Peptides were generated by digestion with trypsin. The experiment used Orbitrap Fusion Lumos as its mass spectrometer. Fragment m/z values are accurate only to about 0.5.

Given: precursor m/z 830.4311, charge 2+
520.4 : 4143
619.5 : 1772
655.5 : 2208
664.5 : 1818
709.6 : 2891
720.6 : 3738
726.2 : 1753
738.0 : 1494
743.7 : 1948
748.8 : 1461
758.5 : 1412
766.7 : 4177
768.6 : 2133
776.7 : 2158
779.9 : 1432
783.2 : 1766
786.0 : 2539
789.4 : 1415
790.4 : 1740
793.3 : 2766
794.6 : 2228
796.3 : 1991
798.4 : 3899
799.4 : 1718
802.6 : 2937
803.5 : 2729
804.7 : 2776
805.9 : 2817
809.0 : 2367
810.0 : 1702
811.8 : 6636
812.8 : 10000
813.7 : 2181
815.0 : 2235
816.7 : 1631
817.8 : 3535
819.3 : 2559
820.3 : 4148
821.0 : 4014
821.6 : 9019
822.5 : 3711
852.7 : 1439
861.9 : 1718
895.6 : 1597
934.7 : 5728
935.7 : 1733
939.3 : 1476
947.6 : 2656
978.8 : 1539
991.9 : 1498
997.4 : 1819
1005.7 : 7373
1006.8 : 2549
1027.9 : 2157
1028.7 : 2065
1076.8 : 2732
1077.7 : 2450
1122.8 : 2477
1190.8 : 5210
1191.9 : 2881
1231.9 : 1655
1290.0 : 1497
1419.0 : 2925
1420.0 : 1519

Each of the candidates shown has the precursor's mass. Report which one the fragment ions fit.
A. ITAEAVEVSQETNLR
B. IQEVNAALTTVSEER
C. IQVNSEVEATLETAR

The answer is B. Ion matches (b and y): 2 for A, 13 for B and 2 for C.

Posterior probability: 99%
Fragment assignments: y4 (520.4), y5 (619.5), b6 (655.5), b7-NH3 (709.6), y6 (720.6), precursor-H2O²⁺ (821.0), y8 (934.7), y8 iso1 (935.7), y9 (1005.7), y9 iso1 (1006.8), y10 (1076.8), b11-H2O (1122.8), y11 (1190.8), y11 iso1 (1191.9), y12 (1290.0), y13 (1419.0), y13 iso1 (1420.0)